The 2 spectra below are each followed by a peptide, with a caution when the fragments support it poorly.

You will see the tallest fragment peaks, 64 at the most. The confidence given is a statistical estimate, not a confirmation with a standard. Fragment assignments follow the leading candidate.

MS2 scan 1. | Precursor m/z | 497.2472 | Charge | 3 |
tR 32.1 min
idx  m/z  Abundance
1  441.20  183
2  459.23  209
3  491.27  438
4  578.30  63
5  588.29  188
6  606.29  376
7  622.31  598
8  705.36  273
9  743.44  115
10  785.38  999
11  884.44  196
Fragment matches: y4 = 491.27, y5 +M = 622.31, y6 +Y = 785.38, y7 +V = 884.44, b4 = 459.23, b5 +F = 606.29, b6 +V = 705.36, b4-H2O = 441.20, b5-H2O = 588.29
Hits:
  KDNTFVYMC[Propionamide]GLK 40%

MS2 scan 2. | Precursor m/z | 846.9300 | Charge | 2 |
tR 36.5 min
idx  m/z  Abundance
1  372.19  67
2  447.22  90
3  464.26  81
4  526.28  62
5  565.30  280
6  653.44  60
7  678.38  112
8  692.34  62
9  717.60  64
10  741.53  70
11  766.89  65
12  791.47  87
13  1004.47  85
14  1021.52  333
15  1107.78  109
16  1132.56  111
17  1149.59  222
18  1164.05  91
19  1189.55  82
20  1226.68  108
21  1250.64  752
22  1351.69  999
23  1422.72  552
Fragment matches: y3 +W[Dioxidation]VK = 464.26, y4 +T = 565.30, y5 +L = 678.38, y6 +L = 791.47, y8 +DD = 1021.52, y9 +Q = 1149.59, y10 +T = 1250.64, y11 +T = 1351.69, y12 +A = 1422.72, y3-NH3 = 447.22, y9-NH3 = 1132.56, y13-H2O^2 = 766.89, internal-AQAT = 372.19
Hits:
  AAQATTQDDLLTW[Dioxidation]VK 85%
Molecular formula: C73H117N19O27
Matched intensity: 83%
Bonds covered: 9 of 14
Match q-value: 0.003
Stretches of unproven order: A1-Q3, W13-K15

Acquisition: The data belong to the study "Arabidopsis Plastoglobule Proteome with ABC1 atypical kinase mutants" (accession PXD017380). organism=Arabidopsis thaliana. Experimental condition: strain: Col-0; time: 2.5 weeks growth; medium: soil, 16 hour photoperiod. Digestion of the proteins employed trypsin. Recorded on Q Exactive.